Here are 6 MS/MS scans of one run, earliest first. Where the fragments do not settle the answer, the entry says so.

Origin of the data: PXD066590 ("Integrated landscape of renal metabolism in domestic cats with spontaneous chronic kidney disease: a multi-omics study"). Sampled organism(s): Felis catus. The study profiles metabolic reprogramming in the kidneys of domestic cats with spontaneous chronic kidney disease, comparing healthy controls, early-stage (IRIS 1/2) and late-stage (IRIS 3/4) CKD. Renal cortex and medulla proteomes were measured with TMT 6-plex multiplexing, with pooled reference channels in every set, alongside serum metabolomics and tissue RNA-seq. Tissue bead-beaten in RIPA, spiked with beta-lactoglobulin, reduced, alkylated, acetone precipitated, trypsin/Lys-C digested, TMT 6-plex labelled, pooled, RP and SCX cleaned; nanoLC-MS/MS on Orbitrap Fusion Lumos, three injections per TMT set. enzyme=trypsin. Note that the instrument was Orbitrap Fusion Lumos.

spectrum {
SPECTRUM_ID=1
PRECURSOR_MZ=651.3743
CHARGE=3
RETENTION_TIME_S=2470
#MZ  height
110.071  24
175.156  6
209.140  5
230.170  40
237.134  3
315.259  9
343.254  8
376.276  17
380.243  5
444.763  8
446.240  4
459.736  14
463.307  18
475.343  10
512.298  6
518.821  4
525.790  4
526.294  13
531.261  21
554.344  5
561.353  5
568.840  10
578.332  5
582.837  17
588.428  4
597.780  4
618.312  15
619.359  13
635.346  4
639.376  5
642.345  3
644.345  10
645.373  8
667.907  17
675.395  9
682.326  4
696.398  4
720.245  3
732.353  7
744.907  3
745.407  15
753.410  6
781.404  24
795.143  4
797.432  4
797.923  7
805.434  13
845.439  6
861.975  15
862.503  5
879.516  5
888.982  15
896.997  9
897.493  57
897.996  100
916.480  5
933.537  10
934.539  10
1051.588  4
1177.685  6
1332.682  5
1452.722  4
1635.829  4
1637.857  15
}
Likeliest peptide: [+229.1629]-IC[+57.0215]DNLATK[+229.1629]N[+0.9840]SK[+229.1629] 0.99
What each peak is:
230.170 → cleaved tag
315.259 → a_1
343.254 → b_1
376.276 → y_1
463.307 → y_2
518.821 → y_5^2+
554.344 → y_6^2+
578.332 → y_3
618.312 → b_3
645.373 → precursor-18^3+
667.907 → y_8^2+
732.353 → b_4
745.407 → b_9^2+
805.434 → y_10^2+
845.439 → b_5
916.480 → b_6

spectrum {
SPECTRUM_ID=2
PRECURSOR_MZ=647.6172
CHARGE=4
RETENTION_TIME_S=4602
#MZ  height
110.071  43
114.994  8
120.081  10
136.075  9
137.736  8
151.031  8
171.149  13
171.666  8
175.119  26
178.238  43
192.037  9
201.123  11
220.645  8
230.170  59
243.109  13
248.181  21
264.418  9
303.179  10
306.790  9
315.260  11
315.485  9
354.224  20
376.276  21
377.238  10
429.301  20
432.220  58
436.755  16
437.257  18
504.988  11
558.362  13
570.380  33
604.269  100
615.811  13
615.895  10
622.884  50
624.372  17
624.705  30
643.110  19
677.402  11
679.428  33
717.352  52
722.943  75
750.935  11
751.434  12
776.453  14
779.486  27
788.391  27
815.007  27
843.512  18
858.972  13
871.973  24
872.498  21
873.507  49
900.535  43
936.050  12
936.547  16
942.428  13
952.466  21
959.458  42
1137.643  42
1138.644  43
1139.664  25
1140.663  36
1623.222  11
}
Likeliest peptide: AK[+229.1629]ESLK[+229.1629]ELSLAGNALGDEGAR 0.99
What each peak is:
175.119 → y_1
201.123 → int SL
230.170 → cleaved tag
243.109 → int AGN
303.179 → y_3
429.301 → b_2
432.220 → y_4
558.362 → b_6^2+
604.269 → y_6
615.811 → y_13^2+
622.884 → b_7^2+
624.372 → b_14^3+
624.705 → b_14^3+ 13C
643.110 → precursor-18^4+
679.428 → b_8^2+
717.352 → y_7
722.943 → b_9^2+
779.486 → b_10^2+
788.391 → y_8
815.007 → b_11^2+
843.512 → b_12^2+
900.535 → b_13^2+
936.050 → b_14^2+
936.547 → b_14^2+ 13C
942.428 → y_10-17
959.458 → y_10

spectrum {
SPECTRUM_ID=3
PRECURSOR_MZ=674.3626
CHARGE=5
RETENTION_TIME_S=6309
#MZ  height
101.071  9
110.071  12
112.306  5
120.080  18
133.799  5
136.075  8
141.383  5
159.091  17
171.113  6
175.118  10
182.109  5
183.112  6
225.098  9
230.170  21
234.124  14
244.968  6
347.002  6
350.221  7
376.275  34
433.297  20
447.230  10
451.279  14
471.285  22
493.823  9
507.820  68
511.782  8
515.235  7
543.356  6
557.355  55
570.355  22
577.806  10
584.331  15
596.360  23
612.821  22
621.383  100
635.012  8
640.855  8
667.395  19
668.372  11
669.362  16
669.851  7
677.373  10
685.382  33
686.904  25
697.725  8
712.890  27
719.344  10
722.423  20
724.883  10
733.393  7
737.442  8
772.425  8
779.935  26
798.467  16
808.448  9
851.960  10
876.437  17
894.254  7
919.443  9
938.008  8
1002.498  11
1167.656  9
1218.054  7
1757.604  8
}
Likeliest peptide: [+229.1629]-K[+229.1629]ENALVQMADGSQAQLAMSHLN[+0.9840]GHK[+229.1629] with an M+1 precursor 0.90
What each peak is:
101.071 → imm(Q)
110.071 → imm(H)
225.098 → int SH
230.170 → cleaved tag
376.275 → y_1
451.279 → b_4^2+
507.820 → b_5^2+
511.782 → y_7^2+
557.355 → b_6^2+
570.355 → y_3
612.821 → y_9^2+
621.383 → b_7^2+
669.362 → y_10^2+
685.382 → y_4
686.904 → b_8^2+
722.423 → b_9^2+
724.883 → y_11-17^2+
733.393 → y_11^2+
779.935 → b_10^2+
798.467 → y_5
808.448 → b_11^2+
851.960 → b_12^2+

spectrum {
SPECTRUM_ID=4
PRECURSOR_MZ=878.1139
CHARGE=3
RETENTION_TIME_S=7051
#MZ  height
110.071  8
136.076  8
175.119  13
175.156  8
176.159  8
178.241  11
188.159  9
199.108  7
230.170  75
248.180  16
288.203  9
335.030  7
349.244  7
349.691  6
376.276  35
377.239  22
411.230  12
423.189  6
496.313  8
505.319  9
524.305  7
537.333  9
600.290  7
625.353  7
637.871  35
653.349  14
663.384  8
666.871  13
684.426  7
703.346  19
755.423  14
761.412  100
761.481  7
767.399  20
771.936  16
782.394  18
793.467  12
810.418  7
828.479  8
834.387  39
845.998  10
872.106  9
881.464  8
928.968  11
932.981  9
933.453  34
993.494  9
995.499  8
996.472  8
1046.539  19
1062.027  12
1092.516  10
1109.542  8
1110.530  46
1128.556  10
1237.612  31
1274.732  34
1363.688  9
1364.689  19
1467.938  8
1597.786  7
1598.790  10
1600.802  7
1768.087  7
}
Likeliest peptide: [+229.1629]-FFEEVNDPAK[+229.1629]NDMMEK[+229.1629] with an M+1 precursor 0.90
What each peak is:
230.170 → cleaved tag
349.244 → a_1
376.276 → y_1
377.239 → b_1
496.313 → a_2
505.319 → y_2
524.305 → b_2
625.353 → a_3
653.349 → b_3
755.423 → int PAK[+229.1629]ND
761.412 → y_9^2+
767.399 → y_4
782.394 → b_4
810.418 → y_10-17^2+
872.106 → precursor-17^3+
881.464 → b_5
932.981 → b_12^2+
995.499 → b_6
996.472 → y_6
1092.516 → b_7-18
1110.530 → b_7

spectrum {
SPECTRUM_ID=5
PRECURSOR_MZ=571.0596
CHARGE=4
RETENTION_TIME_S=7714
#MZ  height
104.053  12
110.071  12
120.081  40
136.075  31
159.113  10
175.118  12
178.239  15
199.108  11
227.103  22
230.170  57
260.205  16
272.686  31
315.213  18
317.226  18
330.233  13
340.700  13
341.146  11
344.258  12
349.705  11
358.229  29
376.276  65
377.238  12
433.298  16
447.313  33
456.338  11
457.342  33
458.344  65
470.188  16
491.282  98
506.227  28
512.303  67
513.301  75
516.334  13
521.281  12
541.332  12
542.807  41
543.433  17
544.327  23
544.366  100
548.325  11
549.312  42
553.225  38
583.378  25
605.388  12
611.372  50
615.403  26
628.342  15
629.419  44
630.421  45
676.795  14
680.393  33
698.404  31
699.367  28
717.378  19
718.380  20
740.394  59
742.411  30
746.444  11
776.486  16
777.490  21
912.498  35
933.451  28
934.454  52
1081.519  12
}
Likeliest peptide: [+229.1629]-GAPGVSVDMNITYMAPAK[+229.1629] with an M+1 precursor 0.99
What each peak is:
104.053 → imm(M)
136.075 → imm(Y)
230.170 → cleaved tag
272.686 → y_3^2+
330.233 → a_2
358.229 → b_2
376.276 → y_1
447.313 → y_2
512.303 → b_4
544.366 → y_3
583.378 → a_5
611.372 → b_5
615.403 → y_4
680.393 → b_6-18
698.404 → b_6
746.444 → y_5
912.498 → b_8

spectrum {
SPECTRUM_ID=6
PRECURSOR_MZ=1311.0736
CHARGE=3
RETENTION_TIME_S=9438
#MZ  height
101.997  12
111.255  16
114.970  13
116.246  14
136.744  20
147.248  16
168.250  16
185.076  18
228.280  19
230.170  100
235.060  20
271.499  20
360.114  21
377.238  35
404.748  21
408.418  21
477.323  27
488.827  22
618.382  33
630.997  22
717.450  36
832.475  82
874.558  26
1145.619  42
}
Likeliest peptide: [+229.1629]-FIQVDIC[+57.0215]AEELGNNVK[+229.1629]PAVTLLGDINAVTK[+229.1629] with an M+2 precursor 0.55
What each peak is:
230.170 → cleaved tag
377.238 → b_1
477.323 → y_2
618.382 → b_3
717.450 → b_4
832.475 → b_5
874.558 → y_6